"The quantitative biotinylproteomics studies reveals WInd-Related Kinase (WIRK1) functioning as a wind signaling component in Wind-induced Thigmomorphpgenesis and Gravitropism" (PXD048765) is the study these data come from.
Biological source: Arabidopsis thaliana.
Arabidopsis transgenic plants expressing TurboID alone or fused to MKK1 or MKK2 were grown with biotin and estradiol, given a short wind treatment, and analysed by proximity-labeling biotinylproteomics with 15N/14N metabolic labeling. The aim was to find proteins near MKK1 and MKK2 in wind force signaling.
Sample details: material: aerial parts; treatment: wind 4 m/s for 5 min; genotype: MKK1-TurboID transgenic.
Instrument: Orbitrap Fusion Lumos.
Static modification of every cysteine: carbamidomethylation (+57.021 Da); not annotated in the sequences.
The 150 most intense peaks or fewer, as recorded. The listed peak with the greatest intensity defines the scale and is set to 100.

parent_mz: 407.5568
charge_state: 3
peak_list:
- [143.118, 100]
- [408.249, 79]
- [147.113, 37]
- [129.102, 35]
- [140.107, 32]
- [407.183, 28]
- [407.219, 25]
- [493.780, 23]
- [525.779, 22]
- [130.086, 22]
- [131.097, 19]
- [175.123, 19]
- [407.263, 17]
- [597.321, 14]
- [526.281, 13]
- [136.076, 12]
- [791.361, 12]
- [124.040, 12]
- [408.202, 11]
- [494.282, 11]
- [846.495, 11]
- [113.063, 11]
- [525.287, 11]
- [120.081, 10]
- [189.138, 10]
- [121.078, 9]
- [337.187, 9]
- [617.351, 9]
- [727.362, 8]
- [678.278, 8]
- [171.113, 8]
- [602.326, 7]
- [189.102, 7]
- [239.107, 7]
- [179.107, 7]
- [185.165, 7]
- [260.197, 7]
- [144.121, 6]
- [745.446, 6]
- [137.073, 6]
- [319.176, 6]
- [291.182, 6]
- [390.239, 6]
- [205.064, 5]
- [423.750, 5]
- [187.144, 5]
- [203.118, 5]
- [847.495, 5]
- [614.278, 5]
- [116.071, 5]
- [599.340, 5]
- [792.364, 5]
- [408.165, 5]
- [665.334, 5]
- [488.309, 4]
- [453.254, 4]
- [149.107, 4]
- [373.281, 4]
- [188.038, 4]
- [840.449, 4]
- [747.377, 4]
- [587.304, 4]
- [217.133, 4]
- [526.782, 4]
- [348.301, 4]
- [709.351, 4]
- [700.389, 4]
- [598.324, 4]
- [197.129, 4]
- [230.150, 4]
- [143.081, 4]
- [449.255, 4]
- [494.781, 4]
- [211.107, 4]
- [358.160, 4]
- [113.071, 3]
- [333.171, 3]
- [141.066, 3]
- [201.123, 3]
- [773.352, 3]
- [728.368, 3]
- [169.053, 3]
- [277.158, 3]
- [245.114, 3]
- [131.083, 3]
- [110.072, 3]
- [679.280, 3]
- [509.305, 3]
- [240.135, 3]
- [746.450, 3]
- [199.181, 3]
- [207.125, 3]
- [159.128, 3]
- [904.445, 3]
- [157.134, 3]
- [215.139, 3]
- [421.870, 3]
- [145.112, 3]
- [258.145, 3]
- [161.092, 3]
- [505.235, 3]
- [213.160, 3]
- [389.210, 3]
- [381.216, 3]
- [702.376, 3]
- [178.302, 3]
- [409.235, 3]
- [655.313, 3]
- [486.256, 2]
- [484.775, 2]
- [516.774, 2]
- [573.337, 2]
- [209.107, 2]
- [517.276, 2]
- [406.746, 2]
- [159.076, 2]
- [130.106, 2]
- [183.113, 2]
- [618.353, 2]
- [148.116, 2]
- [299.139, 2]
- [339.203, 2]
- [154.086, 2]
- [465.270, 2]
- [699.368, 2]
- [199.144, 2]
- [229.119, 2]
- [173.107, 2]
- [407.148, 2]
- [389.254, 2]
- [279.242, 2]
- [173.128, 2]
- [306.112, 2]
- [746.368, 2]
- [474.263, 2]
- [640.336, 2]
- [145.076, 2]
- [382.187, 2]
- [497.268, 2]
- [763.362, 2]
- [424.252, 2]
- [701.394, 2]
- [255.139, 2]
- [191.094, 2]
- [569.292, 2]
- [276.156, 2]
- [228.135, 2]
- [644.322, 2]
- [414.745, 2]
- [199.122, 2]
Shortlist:
#1 GIGM[Oxidation]TKEDLIK (confidence 0.99)
Bond coverage: 9 of 10
Protein match: Endoplasmin homolog (HSP90-7, Q9STX5)
Protein's organism: Arabidopsis thaliana
Order not fixed by the main ion series: G1-I2
Annotation:
  147.11 y1
  260.20 y2
  373.28 y3
  187.14 y3^2
  488.31 y4
  617.35 y5
  745.45 y6
  846.50 y7
  423.75 y7^2
  497.27 y8^2
  525.78 y9^2
  171.11 b2
  228.14 b3
  129.10 y1-18
  130.09 y1-17
  599.34 y5-18
  414.75 y7-18^2
  465.27 y8-64^2
  493.78 y9-64^2
  516.77 y9-18^2
  143.12 a2
  306.11 int(GM[Oxidation]T)
  358.16 int(EDL)
  486.26 int(KEDL)
  130.11 y1-18 M+1
  144.12 a2 M+1
  148.12 y1 M+1
  424.25 y7^2 M+1
  494.28 y9-64^2 M+1
  494.78 y9-64^2 M+2
  517.28 y9-18^2 M+1
  526.28 y9^2 M+1
  526.78 y9^2 M+2
  618.35 y5 M+1
  746.45 y6 M+1
  847.50 y7 M+1